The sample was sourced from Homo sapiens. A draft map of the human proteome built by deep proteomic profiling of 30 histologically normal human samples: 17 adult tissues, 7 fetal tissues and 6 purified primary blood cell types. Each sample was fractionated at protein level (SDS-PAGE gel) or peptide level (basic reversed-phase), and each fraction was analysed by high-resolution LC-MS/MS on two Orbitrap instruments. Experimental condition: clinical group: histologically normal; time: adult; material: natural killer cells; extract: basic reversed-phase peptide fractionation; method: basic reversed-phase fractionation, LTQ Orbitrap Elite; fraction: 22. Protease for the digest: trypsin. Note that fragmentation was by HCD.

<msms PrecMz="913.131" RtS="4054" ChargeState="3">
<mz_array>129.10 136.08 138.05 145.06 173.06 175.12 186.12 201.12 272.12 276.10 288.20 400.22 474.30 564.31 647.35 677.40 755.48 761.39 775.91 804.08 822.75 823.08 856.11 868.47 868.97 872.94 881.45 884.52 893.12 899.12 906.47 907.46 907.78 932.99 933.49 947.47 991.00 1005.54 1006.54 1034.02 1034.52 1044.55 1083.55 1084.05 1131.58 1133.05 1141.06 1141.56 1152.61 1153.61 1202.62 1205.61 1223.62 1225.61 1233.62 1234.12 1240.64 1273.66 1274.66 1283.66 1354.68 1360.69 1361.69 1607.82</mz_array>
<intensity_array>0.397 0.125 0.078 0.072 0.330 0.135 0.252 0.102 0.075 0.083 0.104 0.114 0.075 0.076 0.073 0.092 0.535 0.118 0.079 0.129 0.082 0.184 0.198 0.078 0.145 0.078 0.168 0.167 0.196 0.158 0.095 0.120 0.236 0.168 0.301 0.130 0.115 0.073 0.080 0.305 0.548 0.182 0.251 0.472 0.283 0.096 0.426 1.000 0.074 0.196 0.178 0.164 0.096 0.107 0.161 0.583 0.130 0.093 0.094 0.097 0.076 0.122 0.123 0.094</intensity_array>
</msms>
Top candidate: [Carbamyl]-EVGKDVSDEKLRDYIWNTLNSGR
Est. probability: 99%
PTMs: carbamylation on the N-terminus | Explained intensity: 49% | Cleavages seen: 13 of 22 | Protein match: Citrate synthase, mitochondrial (CS, O75390) | Protein positions: 318-340 | Species: Homo sapiens | Precursor neutral mass: 2736.371 Da
Labelled peaks: 175.12 y1, 647.35 y6, 761.39 y7, 947.47 y8, 1223.62 y10, 1607.82 y13, 868.47 y14^2, 932.99 y15^2, 1034.02 y17^2, 1083.55 y18^2, 1141.06 y19^2, 1233.62 y21^2, 822.75 y21^3, 173.06 b1, 272.12 b2, 1205.61 y10-H2O, 1225.61 b11-H2O, 145.06 a1, 400.22 int(VGKD), 136.08 imm(Y), 823.08 y21^3 isotope, 868.97 y14^2 isotope, 933.49 y15^2 isotope, 1034.52 y17^2 isotope, 1084.05 y18^2 isotope, 1141.56 y19^2 isotope